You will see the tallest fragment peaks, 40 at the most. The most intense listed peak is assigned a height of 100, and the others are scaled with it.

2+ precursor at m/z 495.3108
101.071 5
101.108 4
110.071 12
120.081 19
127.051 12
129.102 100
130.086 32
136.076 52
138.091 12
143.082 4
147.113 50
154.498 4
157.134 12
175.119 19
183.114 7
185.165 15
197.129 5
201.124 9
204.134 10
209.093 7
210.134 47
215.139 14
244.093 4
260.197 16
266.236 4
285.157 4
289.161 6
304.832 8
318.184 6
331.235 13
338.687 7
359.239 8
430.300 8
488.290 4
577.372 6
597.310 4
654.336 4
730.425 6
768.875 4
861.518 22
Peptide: KNGLFVALK (high, 99%)
Molecular formula: C47H80N12O11
Monoisotopic mass: 988.6070 Da
Error: +0.1 ppm
Intensity explained: 49%
Protein match: Ribosomal RNA small subunit methyltransferase G (rsmG, P25813)
Protein positions: 165-173
Taxon: Bacillus subtilis
Neutral mass: 988.607 Da
Explained peaks: 147.113 [y1]; 260.197 [y2]; 331.235 [y3]; 430.300 [y4]; 577.372 [y5]; 861.518 [y8]; 730.425 [b7]; 129.102 [y1-H2O]; 130.086 [y1-NH3]; 101.108 [a1]; 285.157 [internal NGL]; 318.184 [internal GLF]; 120.081 [immonium F]

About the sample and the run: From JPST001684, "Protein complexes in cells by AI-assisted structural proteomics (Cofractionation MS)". In terms of species, the sample is from Bacillus subtilis subsp. subtilis str. 168. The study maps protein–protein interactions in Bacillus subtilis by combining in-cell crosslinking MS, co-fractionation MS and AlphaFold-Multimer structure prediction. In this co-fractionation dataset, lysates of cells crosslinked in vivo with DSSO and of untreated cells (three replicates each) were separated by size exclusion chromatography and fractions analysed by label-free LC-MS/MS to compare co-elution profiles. The sample: strain: 168. Digestion was done with trypsin. The instrument used was Q Exactive.